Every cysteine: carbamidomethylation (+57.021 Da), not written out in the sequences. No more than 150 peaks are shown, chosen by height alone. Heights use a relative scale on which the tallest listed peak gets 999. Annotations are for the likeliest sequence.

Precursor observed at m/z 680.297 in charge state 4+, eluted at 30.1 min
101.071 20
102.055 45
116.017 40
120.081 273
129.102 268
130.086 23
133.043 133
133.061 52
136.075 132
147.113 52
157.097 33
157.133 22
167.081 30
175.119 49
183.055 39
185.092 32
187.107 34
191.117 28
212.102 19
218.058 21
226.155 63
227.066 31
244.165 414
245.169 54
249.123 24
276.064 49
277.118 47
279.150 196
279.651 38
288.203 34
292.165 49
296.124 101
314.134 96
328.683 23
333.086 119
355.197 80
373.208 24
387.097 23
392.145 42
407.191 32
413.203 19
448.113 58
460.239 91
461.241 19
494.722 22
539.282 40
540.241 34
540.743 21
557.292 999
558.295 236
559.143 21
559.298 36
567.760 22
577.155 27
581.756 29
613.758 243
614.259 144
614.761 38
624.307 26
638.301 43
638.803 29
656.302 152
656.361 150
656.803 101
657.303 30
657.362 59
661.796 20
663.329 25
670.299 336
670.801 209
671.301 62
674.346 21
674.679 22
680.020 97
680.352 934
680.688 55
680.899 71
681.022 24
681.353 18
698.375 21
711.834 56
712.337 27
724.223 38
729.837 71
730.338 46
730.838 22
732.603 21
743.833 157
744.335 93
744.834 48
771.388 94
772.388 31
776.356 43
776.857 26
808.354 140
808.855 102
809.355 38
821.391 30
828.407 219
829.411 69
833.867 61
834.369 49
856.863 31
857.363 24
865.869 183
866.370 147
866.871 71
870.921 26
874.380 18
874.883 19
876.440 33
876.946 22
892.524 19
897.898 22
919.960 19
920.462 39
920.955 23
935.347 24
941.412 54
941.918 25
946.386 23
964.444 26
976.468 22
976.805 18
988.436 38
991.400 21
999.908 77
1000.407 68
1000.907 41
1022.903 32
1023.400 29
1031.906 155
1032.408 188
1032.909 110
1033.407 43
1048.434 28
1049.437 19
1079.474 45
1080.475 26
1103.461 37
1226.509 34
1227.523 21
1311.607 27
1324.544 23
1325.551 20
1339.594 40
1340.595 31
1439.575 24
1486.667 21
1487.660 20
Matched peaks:
- Imm-Q, 101.071
- Imm-E, 102.055
- Imm-F, 120.081
- y(1)-H2O+, 129.102
- y(1)-NH3+, 130.086
- Imm-C(cam), 133.043
- Imm-Y, 136.075
- y(1)+, 147.113
- PS-CO internal, 157.097
- PS-H2O internal, 167.081
- PS internal, 185.092
- y(3)++, 187.107
- CG internal, 218.058
- y(2)-H2O+, 226.155
- y(2)+, 244.165
- y(2)+ M+1, 245.169
- FE-CO internal, 249.123
- DC internal, 276.064
- FE internal, 277.118
- y(5)++, 279.150
- y(5)++ M+1, 279.651
- b(2)+, 292.165
- PSE-H2O internal, 296.124
- PSE internal, 314.134
- y(6)++, 328.683
- DCG internal, 333.086
- y(3)-H2O+, 355.197
- y(3)+, 373.208
- FED internal, 392.145
- b(3)+, 407.191
- VPSE internal, 413.203
- DCGD internal, 448.113
- y(4)+, 460.239
- y(4)+ M+1, 461.241
- y(9)++, 494.722
- y(5)-H2O+, 539.282
- b(9)++, 540.241
- b(9)++ M+1, 540.743
- y(5)+, 557.292
- y(5)+ M+1, 558.295
- y(5)+ M+2, 559.298
- b(10)++, 613.758
- b(10)++ M+1, 614.259
- b(10)++ M+2, 614.761
- y(6)+, 656.361
- y(6)+ M+1, 657.362
- b(11)++, 670.299
- b(11)++ M+1, 670.801
- b(11)++ M+2, 671.301
- b(12)++, 743.833
- b(12)++ M+1, 744.335
- b(12)++ M+2, 744.834
- y(7)+, 771.388
- y(7)+ M+1, 772.388
- b(13)++, 808.354
- b(13)++ M+1, 808.855
- b(13)++ M+2, 809.355
- y(8)+, 828.407
- y(8)+ M+1, 829.411
- b(14)-H2O++, 856.863
- b(14)-H2O++ M+1, 857.363
- b(14)++, 865.869
- b(14)++ M+1, 866.370
- b(14)++ M+2, 866.871
- b(8)+, 964.444
- y(9)+, 988.436
- b(17)-H2O++, 1022.903
- b(17)-H2O++ M+1, 1023.400
- b(17)++, 1031.906
- b(17)++ M+1, 1032.408
- b(17)++ M+2, 1032.909
- b(17)++ M+3, 1033.407
- b(9)+, 1079.474
- b(9)+ M+1, 1080.475
- y(10)+, 1103.461
- b(10)+, 1226.509
- b(10)+ M+1, 1227.523
- b(11)+, 1339.594
- b(11)+ M+1, 1340.595
- b(12)+, 1486.667
- b(12)+ M+1, 1487.660
Proposed peptide: YKDSAQRDDM[Oxidation]IFEDCGDVPSEPK (confidence 99%)
PTMs: oxidation on M10
Theoretical neutral mass: 2717.1585 Da
Bonds covered: 17 of 22
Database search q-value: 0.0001
Protein's organism: Homo sapiens
Observed mass: 2717.159 Da
Order not shown by the fragments: Y1-K2, S4-D8

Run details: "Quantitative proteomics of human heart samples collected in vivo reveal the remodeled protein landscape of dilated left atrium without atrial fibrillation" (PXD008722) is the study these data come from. The sample derives from Homo sapiens. Experimental condition: material: right atrium biopsy; clinical group: mitral valve regurgitation; fraction: 9. The sample was digested using trypsin. For these measurements the instrument was Q Exactive and fragmentation was done by HCD.